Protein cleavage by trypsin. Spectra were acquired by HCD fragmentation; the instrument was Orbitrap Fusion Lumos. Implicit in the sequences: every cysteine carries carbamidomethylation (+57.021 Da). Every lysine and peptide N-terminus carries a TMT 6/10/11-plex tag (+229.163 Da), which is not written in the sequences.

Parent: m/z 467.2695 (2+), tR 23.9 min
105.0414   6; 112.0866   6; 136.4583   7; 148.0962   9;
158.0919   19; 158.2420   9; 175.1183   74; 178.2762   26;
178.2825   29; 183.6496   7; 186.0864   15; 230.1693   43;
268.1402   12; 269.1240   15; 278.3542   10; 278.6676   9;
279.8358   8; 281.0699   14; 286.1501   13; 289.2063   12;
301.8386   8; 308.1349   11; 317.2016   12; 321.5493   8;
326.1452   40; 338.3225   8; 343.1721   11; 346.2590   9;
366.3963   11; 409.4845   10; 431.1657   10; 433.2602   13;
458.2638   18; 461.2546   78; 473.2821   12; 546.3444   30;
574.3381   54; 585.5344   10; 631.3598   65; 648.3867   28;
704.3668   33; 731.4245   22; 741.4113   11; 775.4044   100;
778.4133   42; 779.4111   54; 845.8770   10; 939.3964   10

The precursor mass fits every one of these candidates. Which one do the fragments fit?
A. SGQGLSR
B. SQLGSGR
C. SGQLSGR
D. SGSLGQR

D. Matching b and y ions: 2 for A, 2 for B, 2 for C and 6 for D.

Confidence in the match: probable, 95%
Peak labels: b3 = 461.25, y1 = 175.12, b5 = 631.36, b4 = 574.34, cleaved tag = 230.17, a4 = 546.34, y1-NH3 = 158.09, precursor-H2O++ = 458.26, y2-NH3 = 286.15, a3 = 433.26, a1 = 289.21, y4 = 473.28, b1 = 317.20, y3-NH3 = 343.17, b6-H2O = 741.41, immonium R-NH3 = 112.09